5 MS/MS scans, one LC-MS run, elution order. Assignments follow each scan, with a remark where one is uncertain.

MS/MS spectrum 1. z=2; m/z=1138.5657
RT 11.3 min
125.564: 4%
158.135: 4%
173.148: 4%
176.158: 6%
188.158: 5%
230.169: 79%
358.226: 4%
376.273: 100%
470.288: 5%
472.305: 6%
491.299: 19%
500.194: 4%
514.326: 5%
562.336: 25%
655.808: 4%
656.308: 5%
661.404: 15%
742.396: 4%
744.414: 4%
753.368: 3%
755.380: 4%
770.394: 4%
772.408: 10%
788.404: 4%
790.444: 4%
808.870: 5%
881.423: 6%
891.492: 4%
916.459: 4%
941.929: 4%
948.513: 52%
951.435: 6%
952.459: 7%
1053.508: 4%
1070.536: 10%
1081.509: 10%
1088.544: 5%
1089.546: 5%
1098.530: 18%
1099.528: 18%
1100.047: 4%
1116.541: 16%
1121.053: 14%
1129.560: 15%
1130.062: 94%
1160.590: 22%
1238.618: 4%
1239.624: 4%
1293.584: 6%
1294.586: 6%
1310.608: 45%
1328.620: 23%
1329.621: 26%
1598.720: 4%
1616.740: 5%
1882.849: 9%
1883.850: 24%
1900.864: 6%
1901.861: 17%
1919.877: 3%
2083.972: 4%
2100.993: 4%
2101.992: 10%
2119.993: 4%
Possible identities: no peptide assigned

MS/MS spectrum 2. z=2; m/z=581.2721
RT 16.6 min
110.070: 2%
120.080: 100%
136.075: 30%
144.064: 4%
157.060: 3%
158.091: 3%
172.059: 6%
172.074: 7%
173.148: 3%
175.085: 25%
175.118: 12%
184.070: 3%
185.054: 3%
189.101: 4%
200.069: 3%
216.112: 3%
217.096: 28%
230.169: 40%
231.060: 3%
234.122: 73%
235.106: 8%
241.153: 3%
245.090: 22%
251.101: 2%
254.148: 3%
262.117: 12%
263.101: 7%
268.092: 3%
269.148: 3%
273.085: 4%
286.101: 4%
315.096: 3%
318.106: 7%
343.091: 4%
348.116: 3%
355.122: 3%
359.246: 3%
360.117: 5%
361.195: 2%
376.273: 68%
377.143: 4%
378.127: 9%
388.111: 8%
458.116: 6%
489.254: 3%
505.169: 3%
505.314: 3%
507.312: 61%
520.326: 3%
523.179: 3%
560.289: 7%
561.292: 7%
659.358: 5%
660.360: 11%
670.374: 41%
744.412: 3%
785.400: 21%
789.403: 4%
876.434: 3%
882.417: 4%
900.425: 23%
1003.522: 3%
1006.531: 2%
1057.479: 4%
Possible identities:
1) NFDDYMK[+229.1629] (98%)
PTMs: a TMT 6/10/11-plex tag on K7
Explained intensity: 70%
Backbone bonds with an ion: 5 of 6
Fragment ions:
110.070: 2% "?"
120.080: 100% "immonium F"
136.075: 30% "immonium Y"
144.064: 4% "?"
157.060: 3% "?"
158.091: 3% "?"
172.059: 6% "?"
172.074: 7% "?"
173.148: 3% "?"
175.085: 25% "?"
175.118: 12% "?"
184.070: 3% "?"
185.054: 3% "?"
189.101: 4% "?"
200.069: 3% "?"
216.112: 3% "?"
217.096: 28% "?"
230.169: 40% "cleaved tag"
231.060: 3% "int. DD"
234.122: 73% "a2"
235.106: 8% "int. FD-CO"
241.153: 3% "?"
245.090: 22% "b2-NH3"
251.101: 2% "?"
254.148: 3% "?"
262.117: 12% "b2"
263.101: 7% "int. FD"
268.092: 3% "?"
269.148: 3% "?"
273.085: 4% "?"
286.101: 4% "?"
315.096: 3% "?"
318.106: 7% "?"
343.091: 4% "?"
348.116: 3% "?"
355.122: 3% "?"
359.246: 3% "y1-NH3"
360.117: 5% "b3-NH3"
361.195: 2% "?"
376.273: 68% "y1"
377.143: 4% "b3"
378.127: 9% "int. FDD"
388.111: 8% "?"
458.116: 6% "?"
489.254: 3% "?"
505.169: 3% "?"
505.314: 3% "?"
507.312: 61% "y2"
520.326: 3% "?"
523.179: 3% "?"
560.289: 7% "?"
561.292: 7% "?"
659.358: 5% "?"
660.360: 11% "?"
670.374: 41% "y3"
744.412: 3% "?"
785.400: 21% "y4"
789.403: 4% "?"
876.434: 3% "?"
882.417: 4% "y5-H2O"
900.425: 23% "y5"
1003.522: 3% "?"
1006.531: 2% "?"
1057.479: 4% "?"

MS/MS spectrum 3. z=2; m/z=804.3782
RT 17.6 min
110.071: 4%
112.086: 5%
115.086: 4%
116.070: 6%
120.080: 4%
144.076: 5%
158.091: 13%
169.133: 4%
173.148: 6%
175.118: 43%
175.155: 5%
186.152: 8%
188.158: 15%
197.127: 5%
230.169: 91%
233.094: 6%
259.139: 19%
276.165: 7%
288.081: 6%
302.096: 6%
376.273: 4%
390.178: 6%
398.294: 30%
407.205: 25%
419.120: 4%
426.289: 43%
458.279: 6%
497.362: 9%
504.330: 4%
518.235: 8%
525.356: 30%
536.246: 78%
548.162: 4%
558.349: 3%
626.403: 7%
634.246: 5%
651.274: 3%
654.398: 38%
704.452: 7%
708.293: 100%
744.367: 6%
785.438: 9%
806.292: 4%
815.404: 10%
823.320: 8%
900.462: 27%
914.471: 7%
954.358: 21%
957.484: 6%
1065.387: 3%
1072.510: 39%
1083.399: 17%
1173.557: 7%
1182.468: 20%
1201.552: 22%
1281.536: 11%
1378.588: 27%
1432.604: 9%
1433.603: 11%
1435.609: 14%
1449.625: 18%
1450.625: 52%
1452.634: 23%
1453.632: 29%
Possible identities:
1) [+229.1629]-PVVEMDGDEMTR (99%)
PTMs: a TMT 6/10/11-plex tag on the N-terminus
Explained intensity: 72%
Backbone bonds with an ion: 11 of 11
Fragment ions:
110.071: 4% "?"
112.086: 5% "immonium R-NH3"
115.086: 4% "?"
116.070: 6% "?"
120.080: 4% "?"
144.076: 5% "?"
158.091: 13% "y1-NH3"
169.133: 4% "?"
173.148: 6% "?"
175.118: 43% "y1"
175.155: 5% "?"
186.152: 8% "?"
188.158: 15% "?"
197.127: 5% "?"
230.169: 91% "cleaved tag"
233.094: 6% "int. MT"
259.139: 19% "y2-NH3"
276.165: 7% "y2"
288.081: 6% "int. DGD"
302.096: 6% "int. GDE"
376.273: 4% "?"
390.178: 6% "y3-NH3"
398.294: 30% "a2"
407.205: 25% "y3"
419.120: 4% "int. MDGD"
426.289: 43% "b2"
458.279: 6% "?"
497.362: 9% "a3"
504.330: 4% "?"
518.235: 8% "y4-H2O"
525.356: 30% "b3"
536.246: 78% "y4"
548.162: 4% "?"
558.349: 3% "?"
626.403: 7% "a4"
634.246: 5% "y5-NH3"
651.274: 3% "y5"
654.398: 38% "b4"
704.452: 7% "?"
708.293: 100% "y6"
744.367: 6% "?"
785.438: 9% "b5"
806.292: 4% "y7-NH3"
815.404: 10% "?"
823.320: 8% "y7"
900.462: 27% "b6"
914.471: 7% "?"
954.358: 21% "y8"
957.484: 6% "b7"
1065.387: 3% "y9-H2O"
1072.510: 39% "b8"
1083.399: 17% "y9"
1173.557: 7% "a9"
1182.468: 20% "y10"
1201.552: 22% "b9"
1281.536: 11% "y11"
1378.588: 27% "?"
1432.604: 9% "?"
1433.603: 11% "?"
1435.609: 14% "?"
1449.625: 18% "?"
1450.625: 52% "?"
1452.634: 23% "?"
1453.632: 29% "?"

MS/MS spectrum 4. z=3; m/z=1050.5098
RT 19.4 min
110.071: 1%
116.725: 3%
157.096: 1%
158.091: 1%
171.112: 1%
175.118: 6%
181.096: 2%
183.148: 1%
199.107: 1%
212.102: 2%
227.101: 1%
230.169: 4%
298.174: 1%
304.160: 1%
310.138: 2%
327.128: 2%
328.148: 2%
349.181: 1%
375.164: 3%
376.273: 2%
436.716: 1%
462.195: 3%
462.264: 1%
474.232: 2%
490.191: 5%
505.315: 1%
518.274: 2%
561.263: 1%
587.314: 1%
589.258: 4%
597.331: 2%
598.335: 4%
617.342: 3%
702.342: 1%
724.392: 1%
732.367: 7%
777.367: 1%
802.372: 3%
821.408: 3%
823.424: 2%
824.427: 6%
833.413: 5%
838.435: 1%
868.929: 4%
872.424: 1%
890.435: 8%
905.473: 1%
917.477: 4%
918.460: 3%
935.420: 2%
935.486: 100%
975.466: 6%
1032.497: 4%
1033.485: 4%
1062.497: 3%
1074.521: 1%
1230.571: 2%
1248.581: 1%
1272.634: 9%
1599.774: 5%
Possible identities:
1) [+229.1629]-SNSVDTGPSSSLSTPTEPLSPTSSLGEER at M+1 (99%)
PTMs: a TMT 6/10/11-plex tag on the N-terminus
Explained intensity: 27%
Backbone bonds with an ion: 14 of 28
Fragment ions:
110.071: 1% "?"
116.725: 3% "?"
157.096: 1% "?"
158.091: 1% "y1-NH3"
171.112: 1% "?"
175.118: 6% "y1"
181.096: 2% "?"
183.148: 1% "?"
199.107: 1% "?"
212.102: 2% "?"
227.101: 1% "?"
230.169: 4% "cleaved tag"
298.174: 1% "int. PLS"
304.160: 1% "y2"
310.138: 2% "int. PTE-H2O"
327.128: 2% "?"
328.148: 2% "int. PTE"
349.181: 1% "?"
375.164: 3% "?"
376.273: 2% "?"
436.716: 1% "?"
462.195: 3% "?"
462.264: 1% "?"
474.232: 2% "?"
490.191: 5% "?"
505.315: 1% "?"
518.274: 2% "b3"
561.263: 1% "?"
587.314: 1% "?"
589.258: 4% "?"
597.331: 2% "?"
598.335: 4% "?"
617.342: 3% "b4"
702.342: 1% "?"
724.392: 1% "?"
732.367: 7% "b5"
777.367: 1% "y7"
802.372: 3% "?"
821.408: 3% "?"
823.424: 2% "?"
824.427: 6% "?"
833.413: 5% "b6"
838.435: 1% "?"
868.929: 4% "?"
872.424: 1% "b7-H2O"
890.435: 8% "b7"
905.473: 1% "?"
917.477: 4% "?"
918.460: 3% "?"
935.420: 2% "?"
935.486: 100% "?"
975.466: 6% "y9"
1032.497: 4% "?"
1033.485: 4% "?"
1062.497: 3% "y10"
1074.521: 1% "b9"
1230.571: 2% "b11-H2O"
1248.581: 1% "b11"
1272.634: 9% "y12"
1599.774: 5% "y15"

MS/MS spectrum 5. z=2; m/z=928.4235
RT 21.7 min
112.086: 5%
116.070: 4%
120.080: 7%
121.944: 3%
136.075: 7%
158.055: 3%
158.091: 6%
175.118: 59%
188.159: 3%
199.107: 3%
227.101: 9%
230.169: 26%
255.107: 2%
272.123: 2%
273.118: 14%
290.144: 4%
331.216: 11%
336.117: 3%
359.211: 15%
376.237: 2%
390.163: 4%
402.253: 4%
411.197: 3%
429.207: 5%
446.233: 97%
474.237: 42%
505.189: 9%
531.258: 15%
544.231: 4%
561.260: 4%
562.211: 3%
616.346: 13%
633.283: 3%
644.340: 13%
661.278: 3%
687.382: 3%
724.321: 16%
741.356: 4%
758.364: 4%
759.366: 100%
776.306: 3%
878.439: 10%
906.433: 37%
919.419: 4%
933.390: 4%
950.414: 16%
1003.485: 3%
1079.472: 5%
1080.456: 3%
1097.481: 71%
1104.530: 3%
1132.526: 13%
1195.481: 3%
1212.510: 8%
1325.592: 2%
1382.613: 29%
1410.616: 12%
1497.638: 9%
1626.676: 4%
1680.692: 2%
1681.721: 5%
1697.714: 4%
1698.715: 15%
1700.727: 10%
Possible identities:
1) [+229.1629]-EDGLDFPEYDGVDR (99%)
PTMs: a TMT 6/10/11-plex tag on the N-terminus
Explained intensity: 91%
Backbone bonds with an ion: 12 of 13
Fragment ions:
112.086: 5% "immonium R-NH3"
116.070: 4% "?"
120.080: 7% "immonium F"
121.944: 3% "?"
136.075: 7% "immonium Y"
158.055: 3% "?"
158.091: 6% "y1-NH3"
175.118: 59% "y1"
188.159: 3% "?"
199.107: 3% "int. PE-CO"
227.101: 9% "int. PE"
230.169: 26% "cleaved tag"
255.107: 2% "?"
272.123: 2% "int. DGV"
273.118: 14% "y2-NH3"
290.144: 4% "y2"
331.216: 11% "a1"
336.117: 3% "int. YDG"
359.211: 15% "b1"
376.237: 2% "?"
390.163: 4% "int. PEY"
402.253: 4% "?"
411.197: 3% "?"
429.207: 5% "y4-NH3"
446.233: 97% "y4"
474.237: 42% "b2"
505.189: 9% "int. PEYD"
531.258: 15% "b3"
544.231: 4% "y5-NH3"
561.260: 4% "y5"
562.211: 3% "int. PEYDG"
616.346: 13% "a4"
633.283: 3% "?"
644.340: 13% "b4"
661.278: 3% "int. PEYDGV"
687.382: 3% "?"
724.321: 16% "y6"
741.356: 4% "b5-H2O"
758.364: 4% "?"
759.366: 100% "b5"
776.306: 3% "?"
878.439: 10% "a6"
906.433: 37% "b6"
919.419: 4% "prec-H2O 2+"
933.390: 4% "y8-NH3"
950.414: 16% "y8"
1003.485: 3% "b7"
1079.472: 5% "y9-H2O"
1080.456: 3% "y9-NH3"
1097.481: 71% "y9"
1104.530: 3% "a8"
1132.526: 13% "b8"
1195.481: 3% "y10-NH3"
1212.510: 8% "y10"
1325.592: 2% "y11"
1382.613: 29% "y12"
1410.616: 12% "b10"
1497.638: 9% "y13"
1626.676: 4% "?"
1680.692: 2% "?"
1681.721: 5% "b13"
1697.714: 4% "?"
1698.715: 15% "?"
1700.727: 10% "?"

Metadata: They suggest casein labelled with tandem mass tags (TMT) and measured in four runs, possibly as a method or standard test. Digested with trypsin. Fragmented using HCD.